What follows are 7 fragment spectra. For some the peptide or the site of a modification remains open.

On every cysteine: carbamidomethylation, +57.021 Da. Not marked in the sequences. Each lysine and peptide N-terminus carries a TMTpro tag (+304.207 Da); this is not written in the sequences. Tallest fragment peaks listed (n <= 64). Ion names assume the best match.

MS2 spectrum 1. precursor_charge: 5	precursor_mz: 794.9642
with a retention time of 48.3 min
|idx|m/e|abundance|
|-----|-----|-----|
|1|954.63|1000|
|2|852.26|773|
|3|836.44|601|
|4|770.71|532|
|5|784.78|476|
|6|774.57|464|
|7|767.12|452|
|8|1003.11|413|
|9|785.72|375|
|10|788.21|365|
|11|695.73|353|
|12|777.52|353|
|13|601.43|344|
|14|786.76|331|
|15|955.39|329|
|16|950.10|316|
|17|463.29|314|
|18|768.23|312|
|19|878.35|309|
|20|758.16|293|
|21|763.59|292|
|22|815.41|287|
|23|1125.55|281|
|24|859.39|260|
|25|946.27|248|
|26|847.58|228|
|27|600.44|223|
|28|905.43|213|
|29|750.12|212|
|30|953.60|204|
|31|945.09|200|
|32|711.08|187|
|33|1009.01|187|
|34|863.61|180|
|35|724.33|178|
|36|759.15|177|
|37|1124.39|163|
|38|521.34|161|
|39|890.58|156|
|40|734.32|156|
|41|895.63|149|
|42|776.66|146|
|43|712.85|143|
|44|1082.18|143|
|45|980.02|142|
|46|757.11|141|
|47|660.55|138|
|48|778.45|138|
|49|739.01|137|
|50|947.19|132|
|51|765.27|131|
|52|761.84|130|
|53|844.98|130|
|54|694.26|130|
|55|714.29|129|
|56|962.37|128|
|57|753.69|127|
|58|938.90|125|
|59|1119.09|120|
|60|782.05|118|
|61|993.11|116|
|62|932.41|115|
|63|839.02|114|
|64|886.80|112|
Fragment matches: -
First choice: no confident match

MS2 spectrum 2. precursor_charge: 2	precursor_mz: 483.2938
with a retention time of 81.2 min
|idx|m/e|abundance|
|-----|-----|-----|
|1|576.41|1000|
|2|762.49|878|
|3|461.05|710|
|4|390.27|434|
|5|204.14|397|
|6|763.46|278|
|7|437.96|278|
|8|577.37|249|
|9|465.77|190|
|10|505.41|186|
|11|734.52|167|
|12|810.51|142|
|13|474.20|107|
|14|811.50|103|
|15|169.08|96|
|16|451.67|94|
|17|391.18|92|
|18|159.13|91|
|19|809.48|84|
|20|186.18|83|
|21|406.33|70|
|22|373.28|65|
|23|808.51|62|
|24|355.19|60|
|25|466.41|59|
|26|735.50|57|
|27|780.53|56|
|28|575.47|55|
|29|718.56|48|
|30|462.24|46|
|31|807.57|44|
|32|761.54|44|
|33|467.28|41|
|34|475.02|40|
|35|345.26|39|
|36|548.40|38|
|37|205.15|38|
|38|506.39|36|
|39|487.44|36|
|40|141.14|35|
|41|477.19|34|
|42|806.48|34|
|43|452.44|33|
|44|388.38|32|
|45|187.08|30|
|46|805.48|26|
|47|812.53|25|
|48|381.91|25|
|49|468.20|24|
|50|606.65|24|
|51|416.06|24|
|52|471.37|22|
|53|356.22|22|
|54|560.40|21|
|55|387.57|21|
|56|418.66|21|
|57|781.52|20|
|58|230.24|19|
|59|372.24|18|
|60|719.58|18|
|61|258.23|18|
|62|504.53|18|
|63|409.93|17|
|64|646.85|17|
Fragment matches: -
First choice: none found

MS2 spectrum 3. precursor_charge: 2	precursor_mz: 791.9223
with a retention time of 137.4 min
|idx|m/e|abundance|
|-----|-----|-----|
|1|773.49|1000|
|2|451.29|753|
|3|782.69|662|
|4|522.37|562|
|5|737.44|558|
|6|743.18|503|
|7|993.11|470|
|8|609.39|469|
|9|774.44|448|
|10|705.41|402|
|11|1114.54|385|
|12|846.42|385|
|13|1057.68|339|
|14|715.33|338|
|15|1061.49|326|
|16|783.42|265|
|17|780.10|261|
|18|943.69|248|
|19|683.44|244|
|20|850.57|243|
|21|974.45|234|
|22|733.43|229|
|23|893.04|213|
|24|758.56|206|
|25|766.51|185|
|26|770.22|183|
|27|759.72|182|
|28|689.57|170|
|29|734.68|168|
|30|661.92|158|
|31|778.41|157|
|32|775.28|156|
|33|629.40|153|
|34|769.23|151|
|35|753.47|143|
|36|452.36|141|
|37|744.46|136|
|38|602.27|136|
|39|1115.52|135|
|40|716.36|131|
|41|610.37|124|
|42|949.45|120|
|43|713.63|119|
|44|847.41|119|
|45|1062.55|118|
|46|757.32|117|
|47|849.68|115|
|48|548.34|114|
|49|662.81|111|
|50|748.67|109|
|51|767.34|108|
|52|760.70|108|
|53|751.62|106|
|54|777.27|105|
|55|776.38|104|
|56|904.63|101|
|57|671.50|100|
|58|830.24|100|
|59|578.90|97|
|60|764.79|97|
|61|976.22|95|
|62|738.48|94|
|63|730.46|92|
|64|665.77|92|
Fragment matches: -
First choice: no peptide assigned

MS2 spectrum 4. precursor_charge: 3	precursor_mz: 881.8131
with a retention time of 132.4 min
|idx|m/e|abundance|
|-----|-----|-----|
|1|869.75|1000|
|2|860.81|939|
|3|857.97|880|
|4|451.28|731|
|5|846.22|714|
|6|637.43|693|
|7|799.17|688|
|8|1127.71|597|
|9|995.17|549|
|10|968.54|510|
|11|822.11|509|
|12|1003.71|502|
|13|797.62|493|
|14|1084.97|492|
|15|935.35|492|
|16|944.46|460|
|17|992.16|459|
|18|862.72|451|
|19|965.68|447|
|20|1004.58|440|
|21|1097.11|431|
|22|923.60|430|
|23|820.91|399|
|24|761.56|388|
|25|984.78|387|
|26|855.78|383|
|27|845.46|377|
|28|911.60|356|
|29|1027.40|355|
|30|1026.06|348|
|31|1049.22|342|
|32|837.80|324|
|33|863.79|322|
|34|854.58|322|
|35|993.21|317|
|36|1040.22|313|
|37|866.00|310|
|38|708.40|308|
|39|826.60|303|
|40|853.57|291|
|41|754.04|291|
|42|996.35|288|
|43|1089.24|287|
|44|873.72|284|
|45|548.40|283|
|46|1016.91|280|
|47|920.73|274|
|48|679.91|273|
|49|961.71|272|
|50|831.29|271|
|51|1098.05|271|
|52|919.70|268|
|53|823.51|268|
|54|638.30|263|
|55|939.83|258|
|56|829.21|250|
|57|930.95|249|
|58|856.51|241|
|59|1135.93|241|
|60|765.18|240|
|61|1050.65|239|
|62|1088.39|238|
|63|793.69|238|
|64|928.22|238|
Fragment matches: -
First choice: unidentified

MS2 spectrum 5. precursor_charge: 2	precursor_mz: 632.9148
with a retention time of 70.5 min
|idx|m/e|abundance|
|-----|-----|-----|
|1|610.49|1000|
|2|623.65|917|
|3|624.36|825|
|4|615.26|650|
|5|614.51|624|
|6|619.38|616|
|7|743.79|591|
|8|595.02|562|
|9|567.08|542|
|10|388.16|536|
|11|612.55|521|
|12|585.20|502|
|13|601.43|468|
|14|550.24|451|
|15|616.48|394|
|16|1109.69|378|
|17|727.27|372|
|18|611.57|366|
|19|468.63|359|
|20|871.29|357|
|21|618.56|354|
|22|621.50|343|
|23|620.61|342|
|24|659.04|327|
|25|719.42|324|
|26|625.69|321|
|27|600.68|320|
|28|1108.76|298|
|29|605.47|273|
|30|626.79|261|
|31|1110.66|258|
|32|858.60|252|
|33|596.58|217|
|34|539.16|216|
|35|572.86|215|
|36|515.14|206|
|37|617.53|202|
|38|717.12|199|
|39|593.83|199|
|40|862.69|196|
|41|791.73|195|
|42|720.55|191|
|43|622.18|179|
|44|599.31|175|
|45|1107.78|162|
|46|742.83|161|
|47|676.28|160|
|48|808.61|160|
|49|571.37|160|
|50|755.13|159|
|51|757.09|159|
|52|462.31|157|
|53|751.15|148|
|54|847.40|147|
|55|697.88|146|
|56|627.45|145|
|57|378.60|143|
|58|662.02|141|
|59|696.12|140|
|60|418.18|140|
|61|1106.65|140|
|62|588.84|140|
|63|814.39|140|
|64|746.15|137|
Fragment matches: -
First choice: unassigned

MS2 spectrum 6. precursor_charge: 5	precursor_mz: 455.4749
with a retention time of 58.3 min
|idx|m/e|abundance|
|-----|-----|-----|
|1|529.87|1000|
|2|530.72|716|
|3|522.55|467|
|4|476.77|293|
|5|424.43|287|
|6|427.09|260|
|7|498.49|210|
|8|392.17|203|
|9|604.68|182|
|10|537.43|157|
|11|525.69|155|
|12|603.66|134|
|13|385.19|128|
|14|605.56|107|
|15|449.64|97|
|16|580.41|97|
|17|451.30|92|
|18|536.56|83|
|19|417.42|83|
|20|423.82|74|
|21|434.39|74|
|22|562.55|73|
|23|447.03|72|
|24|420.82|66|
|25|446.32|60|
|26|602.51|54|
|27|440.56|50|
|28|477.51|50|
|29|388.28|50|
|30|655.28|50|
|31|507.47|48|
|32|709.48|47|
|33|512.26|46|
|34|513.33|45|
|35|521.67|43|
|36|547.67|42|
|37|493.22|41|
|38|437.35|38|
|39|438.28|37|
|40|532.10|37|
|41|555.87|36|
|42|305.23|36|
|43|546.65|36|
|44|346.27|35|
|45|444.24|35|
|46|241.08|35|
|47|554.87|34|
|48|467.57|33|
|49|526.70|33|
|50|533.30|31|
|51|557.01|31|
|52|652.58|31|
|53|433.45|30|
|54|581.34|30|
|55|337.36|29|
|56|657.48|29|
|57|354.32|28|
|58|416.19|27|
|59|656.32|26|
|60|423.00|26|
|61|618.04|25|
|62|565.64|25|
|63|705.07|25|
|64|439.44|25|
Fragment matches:
mz,ion
392.17,b1
451.30,y1
First choice: SGEKIPVSVWMK - about even, 55%; alternatively something else - about even, 45%

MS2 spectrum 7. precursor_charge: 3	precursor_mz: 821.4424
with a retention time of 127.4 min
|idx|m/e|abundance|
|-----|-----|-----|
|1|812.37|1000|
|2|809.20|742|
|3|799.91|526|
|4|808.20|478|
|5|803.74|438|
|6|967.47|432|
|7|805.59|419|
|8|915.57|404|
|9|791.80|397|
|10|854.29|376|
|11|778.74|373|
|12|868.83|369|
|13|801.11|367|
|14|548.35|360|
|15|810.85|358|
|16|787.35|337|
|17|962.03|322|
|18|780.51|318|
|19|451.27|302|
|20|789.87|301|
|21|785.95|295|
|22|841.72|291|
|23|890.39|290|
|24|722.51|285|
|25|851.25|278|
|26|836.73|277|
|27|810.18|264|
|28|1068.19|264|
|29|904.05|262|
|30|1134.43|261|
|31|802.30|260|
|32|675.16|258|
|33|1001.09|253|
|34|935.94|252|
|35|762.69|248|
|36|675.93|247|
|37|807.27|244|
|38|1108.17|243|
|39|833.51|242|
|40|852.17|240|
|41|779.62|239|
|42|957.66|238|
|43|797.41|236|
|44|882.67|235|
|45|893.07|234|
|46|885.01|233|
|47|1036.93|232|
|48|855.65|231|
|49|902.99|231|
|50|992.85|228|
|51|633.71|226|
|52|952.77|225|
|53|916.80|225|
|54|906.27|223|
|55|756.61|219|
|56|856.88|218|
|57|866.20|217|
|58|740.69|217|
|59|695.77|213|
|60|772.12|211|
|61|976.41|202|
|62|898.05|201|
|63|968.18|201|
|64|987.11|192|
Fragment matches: -
First choice: no confident match

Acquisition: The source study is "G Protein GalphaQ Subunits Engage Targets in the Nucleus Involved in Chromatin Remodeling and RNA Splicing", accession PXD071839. Sample source (organism): Homo sapiens. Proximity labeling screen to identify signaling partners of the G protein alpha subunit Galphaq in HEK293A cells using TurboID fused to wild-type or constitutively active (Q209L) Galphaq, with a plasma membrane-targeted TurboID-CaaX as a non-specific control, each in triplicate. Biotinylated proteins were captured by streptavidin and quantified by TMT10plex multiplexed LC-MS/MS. Recorded for this sample: strain: HEK293A; material: cells; extract: streptavidin pulldown of biotinylated proteins; multiplexed conditions: Galphaq(Q209L)-TurboID, Galphaq(wild type)-TurboID, TurboID-CaaX control. Proteolytic enzyme: trypsin. Recorded with CID fragmentation (instrument: Orbitrap Fusion). Expect fragment mass errors of up to 0.5 m/z.